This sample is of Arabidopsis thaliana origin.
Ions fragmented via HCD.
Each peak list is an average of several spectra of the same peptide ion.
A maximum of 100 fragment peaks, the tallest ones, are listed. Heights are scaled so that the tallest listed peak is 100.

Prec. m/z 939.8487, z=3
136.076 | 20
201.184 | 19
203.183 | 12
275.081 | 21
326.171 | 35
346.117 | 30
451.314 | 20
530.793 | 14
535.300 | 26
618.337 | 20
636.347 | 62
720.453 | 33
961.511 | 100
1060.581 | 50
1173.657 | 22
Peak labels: 136.076: Imm-Y; 275.081: internal C[Carbamidomethyl]N; 326.171: internal PLD; 346.117: internal C[Carbamidomethyl]NA; 451.314: y1; 535.300: b2; 618.337: b3-H2O; 636.347: b3; 720.453: y4; 961.511: b6; 1060.581: b7; 1173.657: b8
Shortlist:
1. [iTRAQ8plex]-TETPLDVLVC[Carbamidomethyl]NAAVYFPTAK[iTRAQ8plex]: 0.90
Bonds covered: 7 of 19; Species: Arabidopsis thaliana